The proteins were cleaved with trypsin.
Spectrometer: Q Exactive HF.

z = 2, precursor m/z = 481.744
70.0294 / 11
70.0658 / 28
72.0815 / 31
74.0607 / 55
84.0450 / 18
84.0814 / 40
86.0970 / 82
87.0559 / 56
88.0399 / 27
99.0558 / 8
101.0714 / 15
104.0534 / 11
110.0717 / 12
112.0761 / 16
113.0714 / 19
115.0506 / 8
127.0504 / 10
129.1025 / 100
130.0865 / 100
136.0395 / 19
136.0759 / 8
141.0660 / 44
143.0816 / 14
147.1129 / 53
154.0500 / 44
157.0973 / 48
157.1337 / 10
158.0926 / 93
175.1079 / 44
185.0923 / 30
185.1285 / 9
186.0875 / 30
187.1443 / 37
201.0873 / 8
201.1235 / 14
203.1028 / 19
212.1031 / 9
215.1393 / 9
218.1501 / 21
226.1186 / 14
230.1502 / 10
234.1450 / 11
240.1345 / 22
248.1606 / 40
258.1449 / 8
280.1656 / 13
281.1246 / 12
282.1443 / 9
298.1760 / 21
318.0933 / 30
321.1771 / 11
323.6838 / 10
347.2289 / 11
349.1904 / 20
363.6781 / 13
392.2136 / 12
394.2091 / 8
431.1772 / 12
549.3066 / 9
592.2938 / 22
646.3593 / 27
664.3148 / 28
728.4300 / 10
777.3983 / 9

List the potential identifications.
NALSDDVTK
Confidence: 99%

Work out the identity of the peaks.
Imm-V 72.0815, Imm-T 74.0607, Imm-K-NH3 84.0814, Imm-L/I 86.0970, a1 87.0559, Imm-D 88.0399, y1-H2O 129.1025, y1-NH3 130.0865, y1 147.1129, a2 158.0926, b2 186.0875, y2-H2O 230.1502, y2 248.1606, b3-NH3 282.1443, int(SDD) 318.0933, y3 347.2289, int(LSDD) 431.1772, y6 664.3148, y7 777.3983